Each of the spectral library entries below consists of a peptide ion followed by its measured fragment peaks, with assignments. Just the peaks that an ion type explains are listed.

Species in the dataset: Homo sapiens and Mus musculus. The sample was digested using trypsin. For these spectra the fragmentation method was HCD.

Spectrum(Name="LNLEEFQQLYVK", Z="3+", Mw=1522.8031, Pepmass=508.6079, mz=[120.0806, 129.1021, 130.0860, 136.0754, 147.1125, 200.1391, 211.1073, 214.1547, 215.1385, 228.1340, 242.1493, 243.1328, 246.1808, 249.1599, 257.1242, 276.1330, 277.1546, 341.2175, 357.1760, 372.1747, 409.2441, 453.2318, 470.2622, 522.3276, 571.3074, 581.2920, 582.2787, 599.3030, 650.3867, 746.3773, 761.4189, 778.4456, 925.5146, 1054.5620, 1183.6029], int=[999, 101, 114, 224, 264, 101, 58, 21, 57, 341, 43, 88, 177, 39, 29, 47, 52, 88, 64, 72, 172, 31, 69, 151, 24, 27, 41, 115, 175, 40, 165, 71, 24, 26, 24], label=["immonium F", "y(1)-H2O", "y(1)-NH3", "immonium Y", "y(1)", "a(2)", "b(2)-NH3", "int. QL-CO", "int. LE-CO", "b(2)", "int. QL", "int. LE", "y(2)", "int. LY-CO", "int. QQ", "int. FQ", "int. LY", "b(3)", "int. NLE", "int. LEE", "y(3)", "b(4)-NH3", "b(4)", "y(4)", "a(5)", "b(5)-H2O", "b(5)-NH3", "b(5)", "y(5)", "b(6)", "y(6)-NH3", "y(6)", "y(7)", "y(8)", "y(9)"])
Estimated confidence: 0.99

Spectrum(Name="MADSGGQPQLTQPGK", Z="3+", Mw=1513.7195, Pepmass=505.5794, mz=[129.1021, 130.0860, 147.1125, 175.0894, 186.0875, 187.1068, 198.1228, 203.0851, 204.1344, 226.1182, 243.1095, 283.1738, 301.1865, 317.1097, 318.1111, 330.1416, 339.2034, 405.1402, 411.2361, 412.2189, 426.2336, 429.2454, 434.7473, 462.1638, 519.1871, 530.2917, 568.3066, 630.2226, 643.3771, 647.2407, 754.4084, 771.4354, 868.4875], int=[207, 86, 213, 298, 88, 74, 81, 153, 168, 464, 62, 62, 999, 55, 136, 62, 94, 77, 55, 149, 189, 46, 530, 98, 119, 240, 124, 57, 430, 178, 144, 167, 482], label=["y(1)-H2O", "y(1)-NH3", "y(1)", "a(2)", "int. GQ", "y(2)-NH3", "int. QP-CO", "b(2)", "y(2)", "int. QP", "int. GGQ", "y(3)-H2O", "y(3)", "int. DSGG", "b(3)", "int. SGGQ", "int. PQL", "b(4)", "y(4)-H2O", "y(4)-NH3", "y(8)-NH3++", "y(4)", "y(8)++", "b(5)", "b(6)", "y(5)", "int. PQLTQ", "b(7)-NH3", "y(6)", "b(7)", "y(7)-NH3", "y(7)", "y(8)"])
Estimated confidence: 0.99

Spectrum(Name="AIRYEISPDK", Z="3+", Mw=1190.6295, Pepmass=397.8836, mz=[129.1024, 130.0865, 136.0756, 147.1130, 157.1337, 262.1412, 359.1945, 446.2234, 504.2650, 560.7951, 633.3362], int=[703, 233, 518, 847, 508, 328, 894, 461, 320, 269, 999], label=["y(1)-H2O", "y(1)-NH3", "immonium Y", "y(1)", "a(2)", "y(2)", "y(3)", "y(4)", "y(8)++", "y(9)++", "b(5)"])
Estimated confidence: 0.99